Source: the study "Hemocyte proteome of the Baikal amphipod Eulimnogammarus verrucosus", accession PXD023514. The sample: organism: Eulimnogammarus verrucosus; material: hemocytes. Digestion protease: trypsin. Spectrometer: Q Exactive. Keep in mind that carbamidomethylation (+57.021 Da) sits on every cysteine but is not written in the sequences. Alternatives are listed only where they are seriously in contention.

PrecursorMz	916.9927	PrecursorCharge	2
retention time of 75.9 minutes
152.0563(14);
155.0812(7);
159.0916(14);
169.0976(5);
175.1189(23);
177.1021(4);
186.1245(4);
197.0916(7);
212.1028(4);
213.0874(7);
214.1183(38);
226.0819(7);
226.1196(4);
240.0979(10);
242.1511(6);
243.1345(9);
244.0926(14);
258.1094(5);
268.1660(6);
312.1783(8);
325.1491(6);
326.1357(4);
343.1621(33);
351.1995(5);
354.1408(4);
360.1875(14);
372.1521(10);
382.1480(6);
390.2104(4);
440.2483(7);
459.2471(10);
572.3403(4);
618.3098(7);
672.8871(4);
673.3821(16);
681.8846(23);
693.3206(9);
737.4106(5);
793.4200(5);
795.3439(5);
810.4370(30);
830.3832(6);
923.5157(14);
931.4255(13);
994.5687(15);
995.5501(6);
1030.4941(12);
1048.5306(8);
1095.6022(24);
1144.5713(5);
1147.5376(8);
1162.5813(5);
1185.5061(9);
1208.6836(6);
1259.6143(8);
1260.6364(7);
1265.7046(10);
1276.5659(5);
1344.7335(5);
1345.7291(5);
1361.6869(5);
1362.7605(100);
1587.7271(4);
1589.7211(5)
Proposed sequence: VNEQPGLTAIHTLFHR
ID confidence: near certain
Modified residues: none
Elemental formula: C82H129N25O23
Monoisotopic mass: 1831.9693 Da
Precursor error: +0.8 ppm
Explained intensity: 69%
Bonds covered: 14 of 15
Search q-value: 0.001
Observed mass: 1831.971 Da
Order taken from the database: V1-N2
Annotation: 155.0812 internal PG; 175.1189 y1; 186.1245 a2; 197.0916 b2-NH3; 214.1183 b2; 226.0819 internal NE-H2O; 226.1196 internal QP; 240.0979 internal EQ-H2O; 244.0926 internal NE; 258.1094 internal EQ; 268.1660 internal PGL; 312.1783 y2; 325.1491 b3-H2O; 326.1357 b3-NH3; 343.1621 b3; 354.1408 internal NEQ-H2O; 372.1521 internal NEQ; 440.2483 internal PGLTA; 459.2471 y3; 572.3403 y4; 672.8871 y12-H2O++; 673.3821 y5; 681.8846 y12++; 737.4106 y13-NH3++; 793.4200 y6-NH3; 810.4370 y6; 923.5157 y7; 994.5687 y8; 1095.6022 y9; 1208.6836 y10; 1265.7046 y11; 1344.7335 y12-H2O; 1345.7291 y12-NH3; 1362.7605 y12